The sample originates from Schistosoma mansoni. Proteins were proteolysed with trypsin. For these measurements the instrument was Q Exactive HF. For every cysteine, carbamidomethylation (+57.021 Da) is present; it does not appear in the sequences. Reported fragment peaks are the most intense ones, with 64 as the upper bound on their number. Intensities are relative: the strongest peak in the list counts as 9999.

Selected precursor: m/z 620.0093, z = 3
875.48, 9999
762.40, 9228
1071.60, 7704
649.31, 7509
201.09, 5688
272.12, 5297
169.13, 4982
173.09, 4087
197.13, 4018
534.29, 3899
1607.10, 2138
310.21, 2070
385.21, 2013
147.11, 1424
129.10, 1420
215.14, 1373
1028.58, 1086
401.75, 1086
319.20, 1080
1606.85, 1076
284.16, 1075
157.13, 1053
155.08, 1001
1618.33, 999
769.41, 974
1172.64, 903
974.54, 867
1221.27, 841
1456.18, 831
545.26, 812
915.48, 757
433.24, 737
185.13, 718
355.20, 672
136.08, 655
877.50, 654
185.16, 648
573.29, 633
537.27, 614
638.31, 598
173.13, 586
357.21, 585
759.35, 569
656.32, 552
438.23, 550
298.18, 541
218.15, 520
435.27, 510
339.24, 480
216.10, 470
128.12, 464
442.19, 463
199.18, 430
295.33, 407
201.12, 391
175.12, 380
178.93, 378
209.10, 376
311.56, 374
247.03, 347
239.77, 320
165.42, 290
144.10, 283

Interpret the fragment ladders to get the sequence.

For precursor m/z 620.0093 and charge 3+: neutral mass 1857.006 Da.

y series (read from the C-terminus; start 19.018, water plus a proton):
y1 147.11: +128.09 = K
y2 218.15: +71.04 = A
y3 319.20: +101.05 = T
y4 433.24: +114.04 = N
y5 534.29: +101.05 = T
y6 649.31: +115.02 = D
y7 762.40: +113.09 = L/I
y8 875.48: +113.08 = L/I
y9 974.54: +99.06 = V
y10 1071.60: +97.06 = P
y11 1172.64: +101.04 = T
Delta mass, final y ion to intact peptide (MH+): 685.37 = a gap, left open

b ions read from the N-terminal end; the starting point is a proton (1.007):
b2 201.09: +200.08 = maybe A + E; order not shown
b3 272.12: +71.03 = A
b4 385.21: +113.09 = L/I
b6 573.29: +188.08 = maybe G + M, or S + T; order not shown

The complement of y 1172.64 lies 113.09 from b 573.29: L/I

These singly charged ions give only part of the sequence: [200.08]AL[188.08]LTPVLLDTNTAK. L = Leu or Ile.

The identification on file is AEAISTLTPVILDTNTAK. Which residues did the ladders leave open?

200.08 Da is AE, whose residues add up to 200.080.
188.08 Da is ST, whose residues add up to 188.080.
The whole peptide comes to 1857.010 Da, against 1857.006 measured.

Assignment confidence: 99%
Identified fragments:
ion	m/z
y1-H2O	129.10
y1	147.11
internal AI-CO	157.13
internal PV-CO	169.13
a2	173.09
internal AI	185.13
internal PV	197.13
b2	201.09
y2-NH3	201.12
internal TL	215.14
internal TN	216.10
y2	218.15
b3	272.12
internal TPV	298.18
internal PVI	310.21
y3	319.20
a4	357.21
b4	385.21
y4	433.24
y5	534.29
b6	573.29
y6	649.31
y7	762.40
b8-H2O	769.41
y8	875.48
y9	974.54
y10	1071.60
y11	1172.64